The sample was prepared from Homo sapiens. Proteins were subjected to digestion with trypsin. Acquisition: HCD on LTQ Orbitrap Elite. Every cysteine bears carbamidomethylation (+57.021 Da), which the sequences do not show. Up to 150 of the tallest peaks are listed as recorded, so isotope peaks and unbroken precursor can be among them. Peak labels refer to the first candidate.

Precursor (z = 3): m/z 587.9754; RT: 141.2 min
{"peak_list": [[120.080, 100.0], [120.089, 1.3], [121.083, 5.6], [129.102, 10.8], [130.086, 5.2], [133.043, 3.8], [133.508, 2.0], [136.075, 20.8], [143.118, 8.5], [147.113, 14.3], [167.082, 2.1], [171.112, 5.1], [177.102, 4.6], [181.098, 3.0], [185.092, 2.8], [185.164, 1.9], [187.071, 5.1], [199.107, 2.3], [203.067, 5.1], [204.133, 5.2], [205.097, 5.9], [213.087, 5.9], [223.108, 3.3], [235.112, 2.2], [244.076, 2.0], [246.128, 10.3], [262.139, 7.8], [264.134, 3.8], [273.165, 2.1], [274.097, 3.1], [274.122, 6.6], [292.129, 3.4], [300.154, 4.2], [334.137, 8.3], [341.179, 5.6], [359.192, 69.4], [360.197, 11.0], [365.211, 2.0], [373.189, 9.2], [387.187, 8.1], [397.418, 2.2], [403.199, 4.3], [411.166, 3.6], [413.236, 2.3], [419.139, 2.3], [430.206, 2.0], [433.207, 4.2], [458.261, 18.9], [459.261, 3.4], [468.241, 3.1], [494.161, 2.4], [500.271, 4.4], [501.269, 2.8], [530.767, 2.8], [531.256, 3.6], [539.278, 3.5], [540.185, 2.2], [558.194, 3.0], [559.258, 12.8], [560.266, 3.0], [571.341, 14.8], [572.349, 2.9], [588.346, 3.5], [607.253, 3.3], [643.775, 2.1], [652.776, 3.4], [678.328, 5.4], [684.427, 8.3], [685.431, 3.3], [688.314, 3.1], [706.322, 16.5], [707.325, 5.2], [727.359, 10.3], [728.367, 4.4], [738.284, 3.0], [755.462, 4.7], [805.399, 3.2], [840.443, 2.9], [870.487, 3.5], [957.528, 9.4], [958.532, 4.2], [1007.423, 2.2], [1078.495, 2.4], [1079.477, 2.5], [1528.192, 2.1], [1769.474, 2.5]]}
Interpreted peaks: 147.11 is y1, 262.14 is y2, 359.19 is y3, 458.26 is y4, 571.34 is y5, 684.43 is y6, 755.46 is y7, 870.49 is y8, 957.53 is y9, 274.12 is b2, 373.19 is b3, 430.21 is b4, 559.26 is b5, 706.32 is b6, 805.40 is b7, 1078.50 is b10, 129.10 is y1-H2O, 130.09 is y1-NH3, 341.18 is y3-H2O, 688.31 is b6-H2O, 133.04 is a1, 246.13 is a2, 531.26 is a5, 678.33 is a6, 185.09 is PD-CO internal, 187.07 is GE internal, 203.07 is SD internal, 213.09 is PD internal, 300.15 is DAL internal, 334.14 is GEF internal, 387.19 is SDAL internal, 413.24 is DALL internal, 433.21 is VGEF internal, 120.08 is immonium F, 121.08 is immonium F isotope, 360.20 is y3 isotope, 459.26 is y4 isotope, 560.27 is b5 isotope, 572.35 is y5 isotope, 685.43 is y6 isotope, 707.33 is b6 isotope, 958.53 is y9 isotope
Peptide candidates:
* CLVGEFVSDALLVPDK - 99%
Mods: only the fixed ones
Monoisotopic mass: 1760.9019 Da
Mass error: +1.4 ppm
Explained intensity: 73%
From protein: Amyloid-beta precursor protein (APP, P05067)
Protein positions: 117-132
Protein's organism: Homo sapiens
Observed mass: 1760.904 Da
Order not fixed by the main ion series: C1-L2